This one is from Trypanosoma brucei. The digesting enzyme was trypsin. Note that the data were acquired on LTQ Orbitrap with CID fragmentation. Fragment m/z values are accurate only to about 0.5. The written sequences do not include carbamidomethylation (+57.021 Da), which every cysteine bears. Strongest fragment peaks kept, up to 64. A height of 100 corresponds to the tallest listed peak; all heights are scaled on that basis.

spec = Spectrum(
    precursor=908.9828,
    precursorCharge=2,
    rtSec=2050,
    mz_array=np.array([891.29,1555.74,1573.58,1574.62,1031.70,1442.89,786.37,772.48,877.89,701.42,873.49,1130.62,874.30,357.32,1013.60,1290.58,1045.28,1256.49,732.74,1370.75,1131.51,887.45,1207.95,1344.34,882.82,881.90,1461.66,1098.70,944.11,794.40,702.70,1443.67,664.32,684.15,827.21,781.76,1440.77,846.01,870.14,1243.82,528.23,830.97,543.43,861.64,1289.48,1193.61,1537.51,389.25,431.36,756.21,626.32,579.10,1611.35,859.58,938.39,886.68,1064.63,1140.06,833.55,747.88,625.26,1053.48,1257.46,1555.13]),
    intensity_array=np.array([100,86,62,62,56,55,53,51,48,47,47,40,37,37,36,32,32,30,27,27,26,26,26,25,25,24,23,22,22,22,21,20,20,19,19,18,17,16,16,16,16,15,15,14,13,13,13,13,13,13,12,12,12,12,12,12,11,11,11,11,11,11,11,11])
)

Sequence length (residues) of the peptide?
Length: 18 residues.

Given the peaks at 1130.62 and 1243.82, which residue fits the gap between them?
A difference of 113.20 is observed; it matches leucine or isoleucine (L/I), residue mass 113.08.

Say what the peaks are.
357.32 [y3 +LPK], 543.43 [y5 +SV], 701.42 [y7 +GT], 772.48 [y8 +A], 1031.70 [y11 +SAT], 1130.62 [y12 +V], 1243.82 [y13 +L], 786.37 [b7], 1045.28 [b10 +SAT], 1573.58 [b16], 626.32 [y6-H2O], 1555.74 [b16-H2O], 873.49 [y9 or b8], 1131.51 [y12 iso1], 1574.62 [b16 iso1]

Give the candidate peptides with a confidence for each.
ANCLDLVSATAGTSVLPK
Certainty: confident
Could also be: none in contention

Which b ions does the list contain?
b7, b10 and b16.

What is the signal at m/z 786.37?
m/z 786.37: b7, the first 7 residues (ANCLDLV), charge 1+.

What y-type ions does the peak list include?
y3, y5, y7, y8, y11, y12 and y13.

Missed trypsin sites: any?
Missed sites: 0.